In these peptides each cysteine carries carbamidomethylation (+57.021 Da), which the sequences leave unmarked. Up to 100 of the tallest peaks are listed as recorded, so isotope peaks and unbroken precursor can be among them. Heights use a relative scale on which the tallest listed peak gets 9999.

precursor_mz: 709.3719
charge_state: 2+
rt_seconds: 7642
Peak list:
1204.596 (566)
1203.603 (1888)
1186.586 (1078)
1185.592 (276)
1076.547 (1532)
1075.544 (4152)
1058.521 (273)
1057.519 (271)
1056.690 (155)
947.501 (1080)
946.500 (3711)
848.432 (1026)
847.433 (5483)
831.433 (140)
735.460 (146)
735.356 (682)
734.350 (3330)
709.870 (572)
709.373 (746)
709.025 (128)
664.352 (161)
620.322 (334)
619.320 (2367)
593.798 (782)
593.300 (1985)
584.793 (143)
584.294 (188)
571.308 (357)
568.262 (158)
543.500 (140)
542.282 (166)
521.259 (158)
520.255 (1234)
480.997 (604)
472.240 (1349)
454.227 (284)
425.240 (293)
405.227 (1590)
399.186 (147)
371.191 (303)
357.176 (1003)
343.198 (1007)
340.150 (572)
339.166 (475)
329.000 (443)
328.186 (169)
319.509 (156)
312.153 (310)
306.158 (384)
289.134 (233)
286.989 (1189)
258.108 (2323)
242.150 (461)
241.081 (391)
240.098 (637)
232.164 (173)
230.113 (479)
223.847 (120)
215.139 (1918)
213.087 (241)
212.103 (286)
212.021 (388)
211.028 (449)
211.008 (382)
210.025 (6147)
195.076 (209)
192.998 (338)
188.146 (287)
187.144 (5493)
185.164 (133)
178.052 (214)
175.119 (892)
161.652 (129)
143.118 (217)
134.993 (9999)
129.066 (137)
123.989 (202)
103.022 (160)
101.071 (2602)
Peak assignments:
y1 +R: 175.119
y2 +M: 306.158
y3 +V: 405.227
y4 +D: 520.255
y5 +V: 619.320
y6 +D: 734.350
y7 +L: 847.433
y8 +V: 946.500
y9 +E: 1075.544
y10 +Q: 1203.603
b2 +TL: 215.139
b3 +Q: 343.198
b4 +E: 472.240
b5 +V: 571.308
y2-NH3: 289.134
y9-NH3: 1058.521
y10-H2O: 1185.592
y10-NH3: 1186.586
y10-H2O^2: 593.300
b4-H2O: 454.227
a2: 187.144
precursor^2: 709.373
int(QE-CO): 230.113
int(QE-H2O): 240.098
int(LQ): 242.150
int(QE): 258.108
int(VLD): 328.186
int(QEV-H2O): 339.166
int(QEV): 357.176
int(LQE): 371.191
Q immonium: 101.071
a2 isotope: 188.146
y4 isotope: 521.259
y10-H2O^2 isotope: 593.798
y5 isotope: 620.322
precursor^2 isotope: 709.870
y6 isotope: 735.356
y7 isotope: 848.432
y8 isotope: 947.501
y9 isotope: 1076.547
y10 isotope: 1204.596
Hits: {"TLQEVLDVDVMR": "99%"}
Mods: none; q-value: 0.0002; Neutral mass: 1416.729 Da; Order taken from the database: T1-L2

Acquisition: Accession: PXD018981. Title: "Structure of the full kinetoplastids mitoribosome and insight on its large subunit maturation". The study covers Leishmania tarentolae and Trypanosoma cruzi cruzi. Protease: trypsin. MS/MS acquired on Q Exactive.